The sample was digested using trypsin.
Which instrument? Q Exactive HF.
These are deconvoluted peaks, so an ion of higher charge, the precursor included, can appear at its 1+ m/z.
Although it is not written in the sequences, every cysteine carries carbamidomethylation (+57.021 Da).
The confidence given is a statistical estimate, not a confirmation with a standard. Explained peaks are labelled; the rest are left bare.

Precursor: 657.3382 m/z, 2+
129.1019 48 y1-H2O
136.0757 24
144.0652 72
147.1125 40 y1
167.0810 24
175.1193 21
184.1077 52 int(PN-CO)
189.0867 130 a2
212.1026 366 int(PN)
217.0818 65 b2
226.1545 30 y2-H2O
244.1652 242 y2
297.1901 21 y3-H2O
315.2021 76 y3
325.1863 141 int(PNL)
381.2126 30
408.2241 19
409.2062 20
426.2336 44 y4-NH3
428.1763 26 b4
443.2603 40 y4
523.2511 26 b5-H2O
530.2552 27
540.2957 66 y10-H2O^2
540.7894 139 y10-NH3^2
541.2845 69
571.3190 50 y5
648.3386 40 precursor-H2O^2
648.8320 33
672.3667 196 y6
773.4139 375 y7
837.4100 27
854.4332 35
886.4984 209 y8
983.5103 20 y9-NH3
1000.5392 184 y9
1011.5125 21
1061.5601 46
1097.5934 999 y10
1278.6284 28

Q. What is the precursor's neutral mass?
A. 1312.662 Da, found by subtracting 1.00728 from the m/z and multiplying the difference by 2.

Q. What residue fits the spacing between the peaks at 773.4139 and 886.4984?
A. Taking the difference yields 113.0845, in agreement with leucine or isoleucine (L/I), residue mass 113.0841.

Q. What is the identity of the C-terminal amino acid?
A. Lysine, symbol K.

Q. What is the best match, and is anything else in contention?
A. {"DTPNLTTQQAPK": "99%"}

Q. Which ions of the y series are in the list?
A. y1, y2, y3, y4, y5, y6, y7, y8, y9 and y10.

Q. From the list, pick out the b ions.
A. b2 and b4.